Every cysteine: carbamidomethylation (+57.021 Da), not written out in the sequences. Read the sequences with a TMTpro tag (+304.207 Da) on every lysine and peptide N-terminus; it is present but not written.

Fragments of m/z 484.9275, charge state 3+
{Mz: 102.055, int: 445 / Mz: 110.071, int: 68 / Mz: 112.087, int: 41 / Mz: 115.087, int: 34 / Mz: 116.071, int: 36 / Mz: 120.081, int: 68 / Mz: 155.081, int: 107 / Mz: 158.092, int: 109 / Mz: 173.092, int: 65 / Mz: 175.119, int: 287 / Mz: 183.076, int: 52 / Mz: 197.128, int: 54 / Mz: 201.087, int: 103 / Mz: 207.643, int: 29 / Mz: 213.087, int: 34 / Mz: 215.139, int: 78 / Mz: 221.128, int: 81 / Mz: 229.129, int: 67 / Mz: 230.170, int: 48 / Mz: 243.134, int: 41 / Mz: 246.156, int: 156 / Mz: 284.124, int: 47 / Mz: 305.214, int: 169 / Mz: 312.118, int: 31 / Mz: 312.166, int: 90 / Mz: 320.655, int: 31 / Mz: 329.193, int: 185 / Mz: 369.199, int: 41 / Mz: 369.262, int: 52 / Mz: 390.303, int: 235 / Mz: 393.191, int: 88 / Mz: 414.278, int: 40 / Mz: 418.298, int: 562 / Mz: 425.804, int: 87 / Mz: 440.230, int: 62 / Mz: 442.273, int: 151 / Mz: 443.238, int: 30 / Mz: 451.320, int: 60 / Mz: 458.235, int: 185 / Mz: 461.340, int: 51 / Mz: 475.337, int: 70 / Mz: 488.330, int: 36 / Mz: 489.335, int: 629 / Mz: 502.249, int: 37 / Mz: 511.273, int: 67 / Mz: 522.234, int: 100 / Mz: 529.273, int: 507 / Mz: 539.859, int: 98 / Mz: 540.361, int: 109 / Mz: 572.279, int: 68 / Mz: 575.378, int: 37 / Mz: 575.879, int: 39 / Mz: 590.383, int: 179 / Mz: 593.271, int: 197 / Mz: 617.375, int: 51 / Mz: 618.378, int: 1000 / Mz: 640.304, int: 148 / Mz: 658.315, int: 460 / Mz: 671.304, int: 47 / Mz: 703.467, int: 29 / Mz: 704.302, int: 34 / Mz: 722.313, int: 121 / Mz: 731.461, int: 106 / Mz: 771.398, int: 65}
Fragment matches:
175.12: y_1+
246.16: y_2+
393.19: y_3+
522.23: y_4+
593.27: y_5+
722.31: y_6+
418.30: b_1+
489.34: b_2+
618.38: b_3+
731.46: b_4+
158.09: y_1-NH3+
229.13: y_2-NH3+
329.19: y_3-CH4SO+
458.24: y_4-CH4SO+
529.27: y_5-CH4SO+
658.32: y_6-CH4SO+
704.30: y_6-H2O+
771.40: y_7-CH4SO+
390.30: a_1+
461.34: a_2+
590.38: a_3+
703.47: a_4+
173.09: int(AE-CO)
183.08: int(AE-H2O)
201.09: int(AE)
215.14: int(EI-CO)
243.13: int(EI)
102.06: imm E
112.09: imm R-NH3
305.21: intact tag
Ranked matches: {"IAEIEAEM[+15.9949]AR": "99%"}
Modifications: oxidation on M8
Precursor mass error: -0.5 ppm
Matched intensity: 75%
Bond coverage: 9 of 9
From protein: Developmentally-regulated GTP-binding protein 1 (DRG1, Q9Y295)
Position in protein: 8-17
Observed mass: 1451.761 Da
Order taken from the database: none

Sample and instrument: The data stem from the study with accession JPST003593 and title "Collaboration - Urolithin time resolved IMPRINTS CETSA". Taxonomy: Homo sapiens. Sample conditions: strain: HEK293; material: cells; fraction: 2. The peptides result from digestion with trypsin. How were the spectra acquired? On Q Exactive, using HCD.